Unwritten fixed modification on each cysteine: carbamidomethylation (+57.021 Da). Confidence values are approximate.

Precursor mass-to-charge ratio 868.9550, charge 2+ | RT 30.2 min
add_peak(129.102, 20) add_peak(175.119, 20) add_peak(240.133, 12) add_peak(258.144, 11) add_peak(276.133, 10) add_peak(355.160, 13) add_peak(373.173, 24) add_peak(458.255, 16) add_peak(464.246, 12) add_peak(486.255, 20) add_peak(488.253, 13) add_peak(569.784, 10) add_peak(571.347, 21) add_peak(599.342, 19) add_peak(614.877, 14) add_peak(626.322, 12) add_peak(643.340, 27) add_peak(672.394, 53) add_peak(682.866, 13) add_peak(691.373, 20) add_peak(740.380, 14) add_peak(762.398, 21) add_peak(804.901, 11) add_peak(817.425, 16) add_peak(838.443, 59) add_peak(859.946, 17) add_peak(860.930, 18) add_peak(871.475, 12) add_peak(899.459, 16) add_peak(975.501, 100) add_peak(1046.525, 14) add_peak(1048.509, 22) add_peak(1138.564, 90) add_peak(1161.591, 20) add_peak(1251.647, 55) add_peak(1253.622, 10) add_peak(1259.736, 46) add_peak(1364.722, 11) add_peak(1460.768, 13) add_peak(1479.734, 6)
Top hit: KEDILYHFNLTTSR [firm, 99%]
Calculated mass: 1735.8893 Da
Bond coverage: 10 of 13
Taxon: Homo sapiens
Peak annotations: y1 175.119, b2-H2O 240.133, b2 258.144, b3-H2O 355.160, b3 373.173, y4 464.246, b4 486.255, y8++ 488.253, y9++ 569.784, a5 571.347, b5 599.342, y10++ 626.322, y11++ 682.866, y6 691.373, y12++ 740.380, b6 762.398, y13++ 804.901, y7 838.443, precursor-H2O++ 859.946, b7 899.459, y8 975.501, b8 1046.525, y9 1138.564, y10 1251.647, y11 1364.722

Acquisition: Source organism: Homo sapiens. Recorded for this sample: run type: fraction series; strain: MHCC97H; material: cells; health: hepatocellular carcinoma; method: Q Exactive, data-dependent LC-MS/MS; fraction: fraction 12. Fragmentation was carried out by HCD.